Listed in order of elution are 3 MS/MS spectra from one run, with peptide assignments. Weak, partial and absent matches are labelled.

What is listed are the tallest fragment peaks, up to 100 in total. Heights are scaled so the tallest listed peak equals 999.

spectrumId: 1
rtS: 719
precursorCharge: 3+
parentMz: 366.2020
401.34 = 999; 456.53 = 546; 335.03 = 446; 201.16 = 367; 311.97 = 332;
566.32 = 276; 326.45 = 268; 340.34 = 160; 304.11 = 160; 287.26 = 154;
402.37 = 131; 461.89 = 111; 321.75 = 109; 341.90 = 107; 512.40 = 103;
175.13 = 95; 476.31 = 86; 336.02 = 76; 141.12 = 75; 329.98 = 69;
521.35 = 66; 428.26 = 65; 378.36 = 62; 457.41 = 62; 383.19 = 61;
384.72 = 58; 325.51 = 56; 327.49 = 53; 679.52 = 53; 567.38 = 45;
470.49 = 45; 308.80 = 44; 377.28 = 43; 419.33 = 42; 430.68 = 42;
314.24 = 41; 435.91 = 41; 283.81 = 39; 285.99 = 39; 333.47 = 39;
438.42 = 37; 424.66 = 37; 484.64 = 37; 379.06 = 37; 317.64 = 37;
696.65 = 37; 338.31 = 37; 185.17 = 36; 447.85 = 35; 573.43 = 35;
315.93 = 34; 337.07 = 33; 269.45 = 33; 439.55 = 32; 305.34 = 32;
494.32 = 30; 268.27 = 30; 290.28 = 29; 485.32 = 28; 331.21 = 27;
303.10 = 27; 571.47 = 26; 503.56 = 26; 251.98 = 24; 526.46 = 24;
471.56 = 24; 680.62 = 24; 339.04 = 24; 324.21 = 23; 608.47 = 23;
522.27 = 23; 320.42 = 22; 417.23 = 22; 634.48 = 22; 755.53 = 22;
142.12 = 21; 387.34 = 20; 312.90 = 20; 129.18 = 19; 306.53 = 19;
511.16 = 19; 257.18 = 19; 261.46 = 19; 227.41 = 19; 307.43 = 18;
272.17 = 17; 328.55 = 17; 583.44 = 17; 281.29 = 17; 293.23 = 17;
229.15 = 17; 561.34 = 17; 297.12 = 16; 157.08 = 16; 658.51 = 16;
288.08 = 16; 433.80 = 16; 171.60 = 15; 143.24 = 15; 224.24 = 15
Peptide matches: {"LARGQGLEPR": "probable, 90%"}
Fragment annotation: 175.13 -> y1 | 185.17 -> b2 | 201.16 -> y3 2+ | 401.34 -> y3 | 402.37 -> y3 M+1 | 456.53 -> y8 2+ | 461.89 -> b9 2+ | 526.46 -> b5 | 566.32 -> b6-NH3 | 567.38 -> b6-NH3 M+1

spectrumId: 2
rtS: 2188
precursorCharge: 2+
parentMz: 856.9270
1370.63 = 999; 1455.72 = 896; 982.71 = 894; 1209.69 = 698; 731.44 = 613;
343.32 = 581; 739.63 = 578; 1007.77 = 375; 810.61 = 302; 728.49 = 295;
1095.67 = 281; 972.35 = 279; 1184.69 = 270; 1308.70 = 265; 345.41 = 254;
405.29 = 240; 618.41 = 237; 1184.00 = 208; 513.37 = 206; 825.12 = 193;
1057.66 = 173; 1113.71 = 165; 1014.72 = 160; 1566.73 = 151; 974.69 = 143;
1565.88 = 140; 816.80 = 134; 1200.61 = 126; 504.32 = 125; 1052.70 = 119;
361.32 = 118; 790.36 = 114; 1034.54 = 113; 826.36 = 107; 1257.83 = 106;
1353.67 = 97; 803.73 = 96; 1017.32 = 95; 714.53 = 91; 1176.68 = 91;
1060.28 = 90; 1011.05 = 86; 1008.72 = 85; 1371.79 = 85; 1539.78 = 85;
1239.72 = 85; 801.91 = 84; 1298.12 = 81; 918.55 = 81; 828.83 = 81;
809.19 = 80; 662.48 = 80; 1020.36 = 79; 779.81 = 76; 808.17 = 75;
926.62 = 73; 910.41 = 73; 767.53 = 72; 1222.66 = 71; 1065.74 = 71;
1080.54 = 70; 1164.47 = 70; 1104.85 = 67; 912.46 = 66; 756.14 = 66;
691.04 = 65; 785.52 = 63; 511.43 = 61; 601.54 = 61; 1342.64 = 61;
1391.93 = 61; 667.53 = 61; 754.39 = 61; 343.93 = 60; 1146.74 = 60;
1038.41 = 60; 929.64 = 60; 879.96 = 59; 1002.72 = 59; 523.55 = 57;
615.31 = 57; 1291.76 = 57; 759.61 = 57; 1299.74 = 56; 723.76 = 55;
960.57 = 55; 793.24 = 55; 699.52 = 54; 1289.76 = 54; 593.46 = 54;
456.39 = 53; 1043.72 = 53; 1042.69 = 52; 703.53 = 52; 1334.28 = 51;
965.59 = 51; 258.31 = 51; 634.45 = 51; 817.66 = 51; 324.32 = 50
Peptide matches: {"[+57.0215]-TVM[+15.9949]VNIENPEGIPVK": "favoured, 70%"}
Fragment annotation: 258.31 -> b2 | 343.32 -> y3 | 405.29 -> b3 | 456.39 -> y4 | 504.32 -> b4 | 513.37 -> y5 | 618.41 -> b5 | 703.53 -> a6 | 714.53 -> b6-NH3 | 728.49 -> y13 2+ | 731.44 -> b6 | 739.63 -> y7 | 965.59 -> y9-NH3 | 974.69 -> b8 | 982.71 -> y9 | 1095.67 -> y10 | 1200.61 -> b10 | 1209.69 -> y11 | 1239.72 -> b11-H2O | 1257.83 -> b11 | 1291.76 -> y12-NH3 | 1308.70 -> y12 | 1353.67 -> b12-NH3 | 1370.63 -> b12 | 1371.79 -> b12 M+1 | 1455.72 -> y13 | 1566.73 -> b14

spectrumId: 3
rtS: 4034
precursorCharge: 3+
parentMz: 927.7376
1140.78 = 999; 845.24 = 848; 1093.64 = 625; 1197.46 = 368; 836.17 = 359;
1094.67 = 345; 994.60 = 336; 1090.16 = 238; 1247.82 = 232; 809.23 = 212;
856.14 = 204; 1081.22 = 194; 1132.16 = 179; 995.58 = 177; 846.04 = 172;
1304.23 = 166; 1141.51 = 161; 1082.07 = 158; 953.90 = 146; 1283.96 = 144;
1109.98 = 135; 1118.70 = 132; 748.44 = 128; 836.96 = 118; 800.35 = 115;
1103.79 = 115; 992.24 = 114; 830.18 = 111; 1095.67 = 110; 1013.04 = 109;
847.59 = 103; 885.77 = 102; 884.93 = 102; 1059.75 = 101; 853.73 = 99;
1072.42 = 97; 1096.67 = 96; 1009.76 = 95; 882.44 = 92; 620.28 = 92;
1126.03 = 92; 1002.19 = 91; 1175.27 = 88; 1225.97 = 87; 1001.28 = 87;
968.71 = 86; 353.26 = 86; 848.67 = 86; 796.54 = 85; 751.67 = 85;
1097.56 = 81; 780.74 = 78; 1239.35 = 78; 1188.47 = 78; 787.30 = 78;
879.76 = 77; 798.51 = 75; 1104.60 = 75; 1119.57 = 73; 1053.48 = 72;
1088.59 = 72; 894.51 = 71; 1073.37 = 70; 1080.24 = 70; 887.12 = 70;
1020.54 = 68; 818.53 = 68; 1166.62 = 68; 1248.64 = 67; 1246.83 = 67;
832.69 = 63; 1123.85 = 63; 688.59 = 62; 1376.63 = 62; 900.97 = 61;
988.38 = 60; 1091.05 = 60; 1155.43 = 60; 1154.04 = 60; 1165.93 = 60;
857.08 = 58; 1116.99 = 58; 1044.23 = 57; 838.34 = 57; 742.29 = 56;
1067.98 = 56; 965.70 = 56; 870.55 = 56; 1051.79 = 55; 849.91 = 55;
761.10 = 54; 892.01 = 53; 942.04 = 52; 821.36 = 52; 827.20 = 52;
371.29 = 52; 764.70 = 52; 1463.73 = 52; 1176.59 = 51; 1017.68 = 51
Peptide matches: unassigned

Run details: Derived from Homo sapiens. Conditions of this sample: material: cerebrospinal fluid; clinical group: pneumococcal meningitis; time: hospital admission, before antibiotics. Protein cleavage by trypsin. Recorded with CID fragmentation (instrument: LTQ Orbitrap). Low-resolution MS/MS; allow 0.5 m/z on fragment masses.